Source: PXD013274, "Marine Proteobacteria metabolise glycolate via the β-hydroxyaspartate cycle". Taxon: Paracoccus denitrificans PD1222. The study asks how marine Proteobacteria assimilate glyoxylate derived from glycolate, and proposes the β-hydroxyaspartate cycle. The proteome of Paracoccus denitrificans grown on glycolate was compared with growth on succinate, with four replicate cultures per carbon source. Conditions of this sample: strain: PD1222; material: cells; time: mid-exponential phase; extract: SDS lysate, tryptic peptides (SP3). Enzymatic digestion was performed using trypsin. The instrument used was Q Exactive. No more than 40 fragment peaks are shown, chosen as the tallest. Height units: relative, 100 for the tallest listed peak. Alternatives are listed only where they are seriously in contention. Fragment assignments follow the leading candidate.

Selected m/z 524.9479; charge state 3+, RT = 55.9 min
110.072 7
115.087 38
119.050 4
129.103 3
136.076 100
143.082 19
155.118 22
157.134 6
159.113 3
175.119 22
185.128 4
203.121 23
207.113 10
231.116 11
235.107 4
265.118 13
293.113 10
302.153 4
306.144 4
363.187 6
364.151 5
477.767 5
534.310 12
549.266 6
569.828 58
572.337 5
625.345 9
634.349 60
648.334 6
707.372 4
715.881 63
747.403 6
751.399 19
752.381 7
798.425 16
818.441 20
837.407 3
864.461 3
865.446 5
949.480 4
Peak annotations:
175.119: y1
798.425: y6
477.767: y7(2+)
534.310: y8(2+)
569.828: y9(2+)
634.349: y10(2+)
715.881: y11(2+)
751.399: y12(2+)
143.082: b2
306.144: b3
625.345: y10-H2O(2+)
707.372: y11-NH3(2+)
115.087: a2
157.134: internal AL-CO
185.128: internal AL
207.113: internal AY-CO
235.107: internal AY
265.118: internal YE-CO
293.113: internal YE
364.151: internal AYE
110.072: imm. H
136.076: imm. Y
Candidate: AAYEALRPEFHLR
How sure: very strong
Modified residues: none
Molecular formula: C72H109N21O19
Calculated mass: 1571.8209 Da
Precursor error: +0.6 ppm
Matched intensity: 78%
Protein match: Helicase domain protein (Pden_1828, A1B331)
Protein positions: 524-536
Measured neutral mass: 1571.822 Da
Order not shown by the fragments: P8-L12